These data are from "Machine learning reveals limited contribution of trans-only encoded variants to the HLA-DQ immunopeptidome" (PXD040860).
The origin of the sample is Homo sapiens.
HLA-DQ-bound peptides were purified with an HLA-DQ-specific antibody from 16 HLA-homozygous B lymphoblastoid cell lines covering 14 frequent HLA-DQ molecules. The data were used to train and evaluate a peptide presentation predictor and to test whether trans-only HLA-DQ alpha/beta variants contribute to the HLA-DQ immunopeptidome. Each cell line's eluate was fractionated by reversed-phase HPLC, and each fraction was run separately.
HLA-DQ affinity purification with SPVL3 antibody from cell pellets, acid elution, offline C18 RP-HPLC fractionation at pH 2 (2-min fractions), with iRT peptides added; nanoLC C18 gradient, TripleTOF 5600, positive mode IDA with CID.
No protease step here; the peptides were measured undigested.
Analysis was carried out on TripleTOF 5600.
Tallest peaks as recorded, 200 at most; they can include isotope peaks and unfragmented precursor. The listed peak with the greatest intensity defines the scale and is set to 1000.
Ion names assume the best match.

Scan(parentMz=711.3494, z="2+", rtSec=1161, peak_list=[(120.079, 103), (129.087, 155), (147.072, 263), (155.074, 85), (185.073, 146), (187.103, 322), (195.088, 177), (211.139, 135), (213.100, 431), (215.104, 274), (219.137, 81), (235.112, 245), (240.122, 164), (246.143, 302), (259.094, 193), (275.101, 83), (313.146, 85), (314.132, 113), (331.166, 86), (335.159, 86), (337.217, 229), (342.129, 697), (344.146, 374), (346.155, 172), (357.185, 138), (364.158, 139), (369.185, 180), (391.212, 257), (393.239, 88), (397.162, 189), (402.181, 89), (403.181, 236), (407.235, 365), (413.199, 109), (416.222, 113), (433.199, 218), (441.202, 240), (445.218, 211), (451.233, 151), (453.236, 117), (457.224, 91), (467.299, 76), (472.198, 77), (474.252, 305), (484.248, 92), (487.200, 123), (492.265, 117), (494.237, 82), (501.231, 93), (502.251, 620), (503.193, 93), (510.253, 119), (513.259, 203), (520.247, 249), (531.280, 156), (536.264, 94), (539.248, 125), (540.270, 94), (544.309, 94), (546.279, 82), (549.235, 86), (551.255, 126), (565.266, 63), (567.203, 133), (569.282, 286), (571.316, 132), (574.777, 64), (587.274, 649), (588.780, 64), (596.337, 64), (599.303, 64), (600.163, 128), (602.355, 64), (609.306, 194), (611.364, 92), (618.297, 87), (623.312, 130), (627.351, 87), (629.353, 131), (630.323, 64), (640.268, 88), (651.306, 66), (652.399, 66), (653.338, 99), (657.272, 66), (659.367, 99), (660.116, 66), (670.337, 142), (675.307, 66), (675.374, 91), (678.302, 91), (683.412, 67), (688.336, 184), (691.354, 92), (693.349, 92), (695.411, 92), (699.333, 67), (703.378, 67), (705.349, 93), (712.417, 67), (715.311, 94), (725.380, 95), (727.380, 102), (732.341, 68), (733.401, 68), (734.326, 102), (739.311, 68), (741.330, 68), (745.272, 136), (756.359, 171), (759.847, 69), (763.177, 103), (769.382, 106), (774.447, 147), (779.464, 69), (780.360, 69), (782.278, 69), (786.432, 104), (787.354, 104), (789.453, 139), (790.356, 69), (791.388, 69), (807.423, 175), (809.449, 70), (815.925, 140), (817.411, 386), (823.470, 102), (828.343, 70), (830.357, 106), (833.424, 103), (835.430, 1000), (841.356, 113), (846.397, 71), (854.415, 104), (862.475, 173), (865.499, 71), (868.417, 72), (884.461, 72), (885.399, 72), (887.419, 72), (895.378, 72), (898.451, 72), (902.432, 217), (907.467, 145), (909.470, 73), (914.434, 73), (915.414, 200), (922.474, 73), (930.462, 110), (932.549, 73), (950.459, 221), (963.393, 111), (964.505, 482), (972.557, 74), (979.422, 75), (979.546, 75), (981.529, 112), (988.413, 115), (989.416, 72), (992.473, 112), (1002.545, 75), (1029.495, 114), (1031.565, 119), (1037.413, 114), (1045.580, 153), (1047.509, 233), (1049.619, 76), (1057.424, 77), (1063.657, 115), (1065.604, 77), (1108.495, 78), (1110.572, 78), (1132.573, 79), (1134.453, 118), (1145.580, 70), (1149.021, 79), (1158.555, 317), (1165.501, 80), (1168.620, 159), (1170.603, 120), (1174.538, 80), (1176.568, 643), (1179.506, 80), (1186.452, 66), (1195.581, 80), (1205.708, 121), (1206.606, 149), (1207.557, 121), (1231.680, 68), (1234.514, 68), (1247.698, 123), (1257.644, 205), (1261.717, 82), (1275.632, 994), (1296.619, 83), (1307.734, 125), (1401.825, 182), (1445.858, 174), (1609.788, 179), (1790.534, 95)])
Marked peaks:
mz,ion
120.079,immonium F
147.072,y(1)+
246.143,y(2)+
342.129,int PDE
344.146,int DEV
346.155,b(3)-H2O+
357.185,y(3)-H2O+
364.158,b(3)+
391.212,int PHGV
403.181,b(4)-H2O+
441.202,int PDEV
472.198,y(4)-H2O+
492.265,a(5)+
502.251,b(5)-H2O+
520.247,b(5)+
569.282,y(5)-H2O+
587.274,y(5)+
588.780,b(11)++
599.303,b(6)-H2O+
670.337,b(7)-H2O+
688.336,b(7)+
734.326,y(6)+
787.354,y(7)-H2O+
807.423,a(8)+
817.411,b(8)-H2O+
835.430,b(8)+
885.399,y(8)-NH3+
902.432,y(8)+
914.434,b(9)-H2O+
1029.495,b(10)-H2O+
1047.509,b(10)+
1158.555,b(11)-H2O+
1176.568,b(11)+
1195.581,y(11)+
1257.644,b(12)-H2O+
1275.632,b(12)+
Ranking:
1) EPHGVPAFPDEVQ [almost certain, 99%]
Modified residues: none
Precursor error: +15.4 ppm
Intensity explained: 35%
Cleavages seen: 8 of 12
Species: Homo sapiens
Order not shown by the fragments: E1-P2, G4-V5, P6-A7, P9-D10